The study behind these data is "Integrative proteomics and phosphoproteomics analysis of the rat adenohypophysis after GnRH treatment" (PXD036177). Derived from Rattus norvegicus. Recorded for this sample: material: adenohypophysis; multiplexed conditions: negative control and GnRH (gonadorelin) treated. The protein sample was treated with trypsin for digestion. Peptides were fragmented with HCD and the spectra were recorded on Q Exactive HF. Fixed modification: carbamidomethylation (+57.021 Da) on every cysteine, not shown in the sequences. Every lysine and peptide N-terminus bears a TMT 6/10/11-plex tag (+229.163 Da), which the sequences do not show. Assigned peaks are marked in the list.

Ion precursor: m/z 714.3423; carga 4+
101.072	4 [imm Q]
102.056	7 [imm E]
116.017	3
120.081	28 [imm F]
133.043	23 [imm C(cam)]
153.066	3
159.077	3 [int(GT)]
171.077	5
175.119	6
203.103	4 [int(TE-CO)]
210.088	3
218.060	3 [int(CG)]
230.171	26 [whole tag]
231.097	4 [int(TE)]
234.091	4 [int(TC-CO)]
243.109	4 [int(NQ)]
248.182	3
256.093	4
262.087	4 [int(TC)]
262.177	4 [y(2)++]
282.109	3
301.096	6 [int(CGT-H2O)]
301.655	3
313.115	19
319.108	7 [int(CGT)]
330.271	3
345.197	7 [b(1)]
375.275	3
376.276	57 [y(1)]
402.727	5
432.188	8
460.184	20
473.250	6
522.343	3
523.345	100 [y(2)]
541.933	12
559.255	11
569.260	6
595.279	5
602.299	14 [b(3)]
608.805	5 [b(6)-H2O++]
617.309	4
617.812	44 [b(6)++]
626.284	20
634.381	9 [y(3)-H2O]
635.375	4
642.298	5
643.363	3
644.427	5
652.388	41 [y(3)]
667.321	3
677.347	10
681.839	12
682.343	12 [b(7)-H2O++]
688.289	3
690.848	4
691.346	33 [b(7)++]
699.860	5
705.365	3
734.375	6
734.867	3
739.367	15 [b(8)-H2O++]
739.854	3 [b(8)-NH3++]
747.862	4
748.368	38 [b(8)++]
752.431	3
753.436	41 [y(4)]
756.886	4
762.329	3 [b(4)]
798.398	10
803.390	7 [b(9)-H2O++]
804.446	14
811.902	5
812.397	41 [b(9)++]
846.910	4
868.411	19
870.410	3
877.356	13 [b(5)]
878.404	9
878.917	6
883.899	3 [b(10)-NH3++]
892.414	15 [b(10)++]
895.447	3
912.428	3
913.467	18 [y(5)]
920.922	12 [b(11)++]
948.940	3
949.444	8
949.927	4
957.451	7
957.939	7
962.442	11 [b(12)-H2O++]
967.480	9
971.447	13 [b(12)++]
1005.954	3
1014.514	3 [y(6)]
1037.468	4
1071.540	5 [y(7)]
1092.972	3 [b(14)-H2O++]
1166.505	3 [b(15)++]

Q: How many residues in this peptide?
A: The peptide is 17 residues long.

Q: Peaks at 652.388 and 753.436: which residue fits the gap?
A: For a gap of 101.048, the match is threonine (T), with residue mass 101.048.

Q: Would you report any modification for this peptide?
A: None to report.

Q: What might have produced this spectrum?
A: DQECDKFNQCGTCTEFK
Assignment confidence: 99%

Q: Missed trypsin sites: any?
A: Missed sites: 1, after K6.

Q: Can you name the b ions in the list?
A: b1, b3, b4, b5, b6, b7, b8, b9, b10, b11, b12 and b15.